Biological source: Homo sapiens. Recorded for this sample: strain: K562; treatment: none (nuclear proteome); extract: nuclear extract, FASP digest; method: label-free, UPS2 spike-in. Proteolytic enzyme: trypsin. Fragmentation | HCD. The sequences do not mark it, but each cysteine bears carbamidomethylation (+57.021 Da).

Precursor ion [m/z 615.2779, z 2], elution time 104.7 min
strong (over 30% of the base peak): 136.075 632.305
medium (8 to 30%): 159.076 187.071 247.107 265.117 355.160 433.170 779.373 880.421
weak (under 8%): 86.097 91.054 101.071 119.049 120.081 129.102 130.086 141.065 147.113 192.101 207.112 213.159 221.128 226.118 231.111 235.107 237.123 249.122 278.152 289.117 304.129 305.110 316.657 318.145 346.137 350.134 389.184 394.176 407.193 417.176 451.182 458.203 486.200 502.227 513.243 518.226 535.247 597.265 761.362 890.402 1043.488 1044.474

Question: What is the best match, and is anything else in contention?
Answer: DAYTFPQEMK, probability 0.99

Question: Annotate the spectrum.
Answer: 147.113 y1 | 278.152 y2 | 407.193 y3 | 632.305 y5 | 316.657 y5^2 | 779.373 y6 | 880.421 y7 | 1043.488 y8 | 187.071 b2 | 350.134 b3 | 451.182 b4 | 129.102 y1-H2O | 130.086 y1-NH3 | 389.184 y3-H2O | 518.226 y4-NH3 | 761.362 y6-H2O | 513.243 y8-H2O^2 | 433.170 b4-H2O | 159.076 a2 | 207.112 internal AY-CO | 221.128 internal TF-CO | 226.118 internal PQ | 231.111 internal TF-H2O | 235.107 internal AY | 237.123 internal YT-CO | 247.107 internal YT-H2O | 249.122 internal TF | 265.117 internal YT | 355.160 internal PQE | 486.200 internal PQEM | 502.227 internal FPQE | 101.071 imm Q | 120.081 imm F | 136.075 imm Y

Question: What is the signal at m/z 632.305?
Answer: The ion y5 accounts for m/z 632.305: the last 5 residues (PQEMK), charge 1+.